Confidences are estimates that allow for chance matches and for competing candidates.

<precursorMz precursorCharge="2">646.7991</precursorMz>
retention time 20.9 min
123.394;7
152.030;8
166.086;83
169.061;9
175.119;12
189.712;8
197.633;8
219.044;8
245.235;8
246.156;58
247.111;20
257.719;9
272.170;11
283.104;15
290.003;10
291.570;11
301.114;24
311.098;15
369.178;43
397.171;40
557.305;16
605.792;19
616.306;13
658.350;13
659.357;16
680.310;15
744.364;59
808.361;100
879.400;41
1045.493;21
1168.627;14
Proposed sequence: QGDLAGAETAM(ox)GR
Match probability: 90%
Modifications: oxidation on M11 | Chemical formula: C50H85N17O21S | Mass error: +0.8 ppm | Share of listed intensity explained: 45% | Bond coverage: 5 of 12 | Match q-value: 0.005 | Organism: Candidatus Thiodictyon | Observed mass: 1291.584 Da | Order not fixed by the main ion series: Q1-D3, G6-A7, E8-G12
Identified fragments:
123.394;7 ?
152.030;8 ?
166.086;83 ?
169.061;9 b2-NH3
175.119;12 y1
189.712;8 ?
197.633;8 ?
219.044;8 ?
245.235;8 ?
246.156;58 ?
247.111;20 ?
257.719;9 ?
272.170;11 ?
283.104;15 b3-H2O
290.003;10 ?
291.570;11 ?
301.114;24 b3
311.098;15 ?
369.178;43 ?
397.171;40 b4-NH3
557.305;16 ?
605.792;19 ?
616.306;13 y6-CH4SO
658.350;13 ?
659.357;16 ?
680.310;15 y6
744.364;59 y8-CH4SO
808.361;100 y8
879.400;41 y9
1045.493;21 ?
1168.627;14 ?

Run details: The specimen is from Candidatus Thiodictyon syntrophicum str. Cad16. Sample details: strain: Cad16T; genome: GCA_002813775.1; material: cells from in situ dialysis bag culture; medium: autotrophic Pfennig's medium II; setting: Lake Cadagno chemocline, in situ. The protease here was trypsin. Spectra were acquired by HCD fragmentation; the instrument was Q Exactive.